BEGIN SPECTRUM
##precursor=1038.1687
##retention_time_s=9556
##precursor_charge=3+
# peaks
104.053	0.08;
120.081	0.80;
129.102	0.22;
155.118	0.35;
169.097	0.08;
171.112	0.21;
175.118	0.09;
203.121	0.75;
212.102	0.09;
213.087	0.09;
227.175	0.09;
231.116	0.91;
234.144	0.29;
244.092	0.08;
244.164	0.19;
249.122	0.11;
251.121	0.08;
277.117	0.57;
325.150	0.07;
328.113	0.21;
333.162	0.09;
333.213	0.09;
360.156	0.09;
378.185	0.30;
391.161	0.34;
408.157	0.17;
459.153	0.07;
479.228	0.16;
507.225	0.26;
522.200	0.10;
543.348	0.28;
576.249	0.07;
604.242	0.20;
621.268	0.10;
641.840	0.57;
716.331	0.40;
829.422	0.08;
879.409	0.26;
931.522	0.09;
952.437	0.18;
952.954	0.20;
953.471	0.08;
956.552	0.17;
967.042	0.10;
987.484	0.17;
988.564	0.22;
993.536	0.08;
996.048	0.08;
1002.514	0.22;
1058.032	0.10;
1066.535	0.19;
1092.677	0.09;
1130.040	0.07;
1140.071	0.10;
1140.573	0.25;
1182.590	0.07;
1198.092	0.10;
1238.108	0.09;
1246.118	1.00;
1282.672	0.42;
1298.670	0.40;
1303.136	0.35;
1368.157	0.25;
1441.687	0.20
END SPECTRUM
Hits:
- VMFENPDFQVDEESEEFRLLNPLVSK with an M+1 precursor [leaning]
- VMFEN[+0.9840]PDFQVDEESEEFRLLNPLVSK [doubtful]
A deamidated peptide is hard to tell from a heavier isotope of the unmodified one.
Measured neutral mass: 3111.484 Da (M+1 peak)
Labelled peaks for the leading candidate:
1246.118: y21++
231.116: b2
120.081: Imm-F
203.121: a2
277.117: internal FE
1303.136: y22++
391.161: internal FEN
378.185: b3
234.144: y2
543.348: y5
507.225: b4
1140.573: y19++ 13C
129.102: y1-H2O
1002.514: y17++
604.242: b5-NH3
1066.535: y18++
408.157: internal MFE
479.228: a4
249.122: internal FE-CO
1140.071: y19++
621.268: b5
522.200: internal MFEN
1058.032: y18-NH3++
333.213: y3
360.156: internal PDF
213.087: internal PD
227.175: internal LL
212.102: internal NP
104.053: Imm-M
244.092: internal EN

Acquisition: Organism: Homo sapiens. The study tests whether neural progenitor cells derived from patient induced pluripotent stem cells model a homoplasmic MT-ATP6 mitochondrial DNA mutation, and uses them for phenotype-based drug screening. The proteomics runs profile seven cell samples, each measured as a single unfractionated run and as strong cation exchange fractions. Sample details: method: strong cation exchange fractionation; extract: strong cation exchange peptide fraction; fraction: SCX fraction 5. The peptides come from proteins digested with trypsin. MS2 fragmentation method: HCD.